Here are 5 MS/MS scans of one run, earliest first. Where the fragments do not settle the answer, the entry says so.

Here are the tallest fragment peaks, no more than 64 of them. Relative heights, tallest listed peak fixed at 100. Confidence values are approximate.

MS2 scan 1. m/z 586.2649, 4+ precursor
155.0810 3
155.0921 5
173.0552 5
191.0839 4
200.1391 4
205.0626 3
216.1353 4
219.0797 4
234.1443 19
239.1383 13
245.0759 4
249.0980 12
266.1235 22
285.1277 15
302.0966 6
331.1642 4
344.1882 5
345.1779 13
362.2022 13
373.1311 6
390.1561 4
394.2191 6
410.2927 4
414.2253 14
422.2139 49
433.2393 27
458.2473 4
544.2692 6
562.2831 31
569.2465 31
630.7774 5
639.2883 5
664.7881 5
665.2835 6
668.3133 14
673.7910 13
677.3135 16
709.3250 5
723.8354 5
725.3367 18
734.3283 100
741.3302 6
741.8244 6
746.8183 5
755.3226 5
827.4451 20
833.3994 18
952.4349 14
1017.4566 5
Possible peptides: {"HTGVM(+15.99)VGMGQ(+0.98)KDSYVGDEAQSK isolated at M+1": "moderate, 75%", "HTGVMVGM(+15.99)GQKDSYVGDEAQSK isolated at M+2": "very low, 5%", "HTGVM(+15.99)VGMGQKDSYVGDEAQSK isolated at M+2": "very low, 5%"}
Matched peaks, assuming the first:
y7 734.3283
y5 562.2831
y4 433.2393
y2 234.1443
y8 833.3994
y6 677.3135
y3-NH3 345.1779
y3 362.2022
b13-NH3^2 M+1 665.2835
int(GDE) 302.0966
y5-H2O 544.2692
int(GD) 173.0552
b13-NH3^2 664.7881
y3-H2O 344.1882
y2-H2O 216.1353
int(DE) 245.0759

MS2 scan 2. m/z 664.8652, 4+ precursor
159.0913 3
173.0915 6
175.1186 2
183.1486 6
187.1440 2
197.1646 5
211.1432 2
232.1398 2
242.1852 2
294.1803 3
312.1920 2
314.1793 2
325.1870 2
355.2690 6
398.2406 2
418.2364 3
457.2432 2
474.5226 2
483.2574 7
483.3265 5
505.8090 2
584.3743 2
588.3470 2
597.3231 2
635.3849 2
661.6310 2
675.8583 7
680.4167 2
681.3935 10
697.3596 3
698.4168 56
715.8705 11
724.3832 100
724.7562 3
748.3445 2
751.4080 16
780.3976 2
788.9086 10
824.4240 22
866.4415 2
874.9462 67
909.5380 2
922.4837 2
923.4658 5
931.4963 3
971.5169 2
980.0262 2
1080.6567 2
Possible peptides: no peptide assigned

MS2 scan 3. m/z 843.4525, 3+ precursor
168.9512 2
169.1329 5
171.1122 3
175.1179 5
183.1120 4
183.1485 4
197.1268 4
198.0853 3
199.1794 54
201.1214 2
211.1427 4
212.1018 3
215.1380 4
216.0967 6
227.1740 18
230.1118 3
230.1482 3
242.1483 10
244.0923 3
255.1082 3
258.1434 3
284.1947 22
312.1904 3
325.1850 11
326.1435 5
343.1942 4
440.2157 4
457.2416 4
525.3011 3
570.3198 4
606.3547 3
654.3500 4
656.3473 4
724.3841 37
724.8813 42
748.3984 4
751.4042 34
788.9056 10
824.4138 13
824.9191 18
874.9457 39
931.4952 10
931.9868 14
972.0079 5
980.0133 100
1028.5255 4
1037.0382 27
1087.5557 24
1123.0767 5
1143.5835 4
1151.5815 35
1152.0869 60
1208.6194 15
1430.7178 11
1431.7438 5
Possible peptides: no peptide assigned

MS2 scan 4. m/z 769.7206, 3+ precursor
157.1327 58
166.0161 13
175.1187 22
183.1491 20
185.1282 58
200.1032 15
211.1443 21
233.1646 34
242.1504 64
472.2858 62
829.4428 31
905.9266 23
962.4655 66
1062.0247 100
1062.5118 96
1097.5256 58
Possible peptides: {"IAGAALDVYENEPLEVESPLR and a sodium ion in place of a proton (+21.982 Da), position not fixed by the fragments": "low, 40%"}
Matched peaks:
y19^2 1062.0247
y16^2 962.4655
b3 242.1504
y4 472.2858
b2 185.1282
a2 157.1327
y20^2 1097.5256
y7 829.4428
y15^2 905.9266
y1 175.1187
int(PL) 211.1443
int(PL-CO) 183.1491
int(AGA) 200.1032

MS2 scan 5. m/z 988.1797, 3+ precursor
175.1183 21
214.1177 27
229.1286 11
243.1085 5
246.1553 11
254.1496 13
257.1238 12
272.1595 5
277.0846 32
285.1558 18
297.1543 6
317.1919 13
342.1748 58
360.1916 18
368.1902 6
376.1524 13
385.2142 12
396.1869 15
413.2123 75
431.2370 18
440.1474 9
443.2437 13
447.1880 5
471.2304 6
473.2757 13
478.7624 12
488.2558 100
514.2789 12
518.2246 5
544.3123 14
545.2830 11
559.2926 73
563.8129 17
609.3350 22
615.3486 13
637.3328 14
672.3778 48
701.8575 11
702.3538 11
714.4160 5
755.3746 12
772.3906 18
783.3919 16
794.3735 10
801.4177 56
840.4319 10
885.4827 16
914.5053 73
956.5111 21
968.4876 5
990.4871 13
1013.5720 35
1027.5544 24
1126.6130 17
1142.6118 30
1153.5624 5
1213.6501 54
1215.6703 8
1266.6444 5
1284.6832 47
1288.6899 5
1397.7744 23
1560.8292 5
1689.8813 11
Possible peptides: {"(+57.02)-VGAGAPVYLAAVM(+15.99)EYLAAEVLELAGNAAR": "low, 55%"}
Matched peaks:
y5 488.2558
b5 413.2123
y9 914.5053
y6 559.2926
b4 342.1748
y8 801.4177
y12 1213.6501
y7 672.3778
y13 1284.6832
y10 1013.5720
int(M(+15.99)E) 277.0846
y11 1142.6118
b2 214.1177
b11 1027.5544
y14 1397.7744
b7 609.3350
y1 175.1183
b10 956.5111
b3 285.1558
b8 772.3906
y4 431.2370
int(PVY) 360.1916
b12 1126.6130
b9 885.4827
int(PVYLA) 544.3123
int(PVYLAA) 615.3486
int(VM(+15.99)E) 376.1524
y3 317.1919
int(PVYL) 473.2757
int(NAA) 257.1238
y2-NH3 229.1286
y16 1689.8813
y2 246.1553
int(M(+15.99)EY) 440.1474
y5-NH3 471.2304
int(AGAP) 297.1543
y15 1560.8292
int(AGN) 243.1085
y18^2 968.4876
y24-H2O^2 1266.6444
int(AVM(+15.99)E) 447.1880

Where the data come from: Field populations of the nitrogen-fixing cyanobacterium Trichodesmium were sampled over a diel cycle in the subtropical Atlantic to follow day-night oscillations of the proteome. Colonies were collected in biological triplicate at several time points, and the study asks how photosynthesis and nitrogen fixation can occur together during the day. Sample conditions: organism: Trichodesmium; material: colonies of mixed morphology; setting: open ocean surface, subtropical Atlantic; extract: SDS protein extract, tryptic digest. The digest was prepared with trypsin. Note that the instrument was Q Exactive HF.